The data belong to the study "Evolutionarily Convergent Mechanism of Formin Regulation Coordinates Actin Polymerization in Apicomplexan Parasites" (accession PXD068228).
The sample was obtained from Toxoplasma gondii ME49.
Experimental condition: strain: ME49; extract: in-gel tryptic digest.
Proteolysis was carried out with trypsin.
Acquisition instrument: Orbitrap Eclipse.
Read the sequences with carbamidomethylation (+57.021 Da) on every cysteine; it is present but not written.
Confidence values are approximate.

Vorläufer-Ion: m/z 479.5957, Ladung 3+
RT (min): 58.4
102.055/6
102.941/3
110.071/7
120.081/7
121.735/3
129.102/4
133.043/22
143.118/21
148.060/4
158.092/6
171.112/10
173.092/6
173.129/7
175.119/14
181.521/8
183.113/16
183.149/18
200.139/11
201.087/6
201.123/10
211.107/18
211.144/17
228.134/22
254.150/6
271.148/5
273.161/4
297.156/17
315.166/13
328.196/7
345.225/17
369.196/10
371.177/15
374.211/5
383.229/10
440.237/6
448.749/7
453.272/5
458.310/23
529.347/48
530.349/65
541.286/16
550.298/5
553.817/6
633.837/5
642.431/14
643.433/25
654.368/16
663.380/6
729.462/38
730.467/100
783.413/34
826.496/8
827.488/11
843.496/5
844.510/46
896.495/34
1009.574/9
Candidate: AVCPIIELTAHGR
ID confidence: secure
Modified residues: only the fixed ones
Theoretical neutral mass: 1435.7606 Da
Error: +3.3 ppm
Intensity explained: 28%
Bonds covered: 10 of 12
From protein: GCN1, putative (TGME49_231480, S8GK91)
Residues: 2740-2752
Measured neutral mass: 1435.765 Da
Fragment assignments: {"Imm-E": 102.055, "Imm-H": 110.071, "Imm-C(cam)": 133.043, "a2": 143.118, "y1-NH3": 158.092, "b2": 171.112, "y1": 175.119, "y5++": 271.148, "y3": 369.196, "internal CPI": 371.177, "y4": 440.237, "y8++": 448.749, "internal PIIE": 453.272, "b5": 541.286, "y10++": 553.817, "y11++": 633.837, "b6": 654.368, "b7": 783.413, "b8": 896.495, "y9": 1009.574}